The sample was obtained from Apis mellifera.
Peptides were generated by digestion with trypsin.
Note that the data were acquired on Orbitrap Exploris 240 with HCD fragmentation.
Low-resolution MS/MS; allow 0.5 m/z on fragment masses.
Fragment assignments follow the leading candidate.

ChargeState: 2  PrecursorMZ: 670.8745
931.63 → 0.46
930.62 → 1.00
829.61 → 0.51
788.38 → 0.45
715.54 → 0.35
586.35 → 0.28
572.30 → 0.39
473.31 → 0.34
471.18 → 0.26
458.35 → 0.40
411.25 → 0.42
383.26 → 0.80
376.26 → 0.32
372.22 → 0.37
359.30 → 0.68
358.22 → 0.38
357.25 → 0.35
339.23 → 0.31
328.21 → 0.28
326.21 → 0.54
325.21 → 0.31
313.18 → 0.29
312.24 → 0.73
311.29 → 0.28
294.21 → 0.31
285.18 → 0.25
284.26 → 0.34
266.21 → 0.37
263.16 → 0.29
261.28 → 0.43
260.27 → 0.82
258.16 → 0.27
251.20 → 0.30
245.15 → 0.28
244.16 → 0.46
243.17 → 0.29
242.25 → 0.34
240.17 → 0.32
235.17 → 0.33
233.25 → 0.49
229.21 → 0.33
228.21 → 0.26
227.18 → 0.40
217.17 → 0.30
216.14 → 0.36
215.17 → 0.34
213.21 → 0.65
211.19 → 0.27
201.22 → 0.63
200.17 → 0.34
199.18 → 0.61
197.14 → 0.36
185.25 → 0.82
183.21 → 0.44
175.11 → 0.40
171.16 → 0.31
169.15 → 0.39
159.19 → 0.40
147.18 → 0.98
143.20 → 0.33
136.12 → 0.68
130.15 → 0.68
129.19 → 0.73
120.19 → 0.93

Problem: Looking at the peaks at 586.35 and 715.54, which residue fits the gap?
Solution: The two peaks differ by 129.19; this matches glutamate (E), residue mass 129.04.

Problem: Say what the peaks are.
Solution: 147.18 = y(1) +K, 260.27 = y(2) +L, 359.30 = y(3) +V, 458.35 = y(4) +V, 586.35 = y(5) +Q, 715.54 = y(6) +E, 829.61 = y(7) +N, 930.62 = y(8) +T, 199.18 = b(2) +[Gln->pyro-Glu]-QS, 312.24 = b(3) +L, 411.25 = b(4) +V, 129.19 = y(1)-H2O, 242.25 = y(2)-H2O, 294.21 = b(3)-H2O, 171.16 = a(2), 284.26 = a(3), 931.63 = y(8) isotope

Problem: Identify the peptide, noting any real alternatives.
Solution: [Gln->pyro-Glu]-QSLVTNEQVVLK
Chance of being right: 99%
Also possible: n/a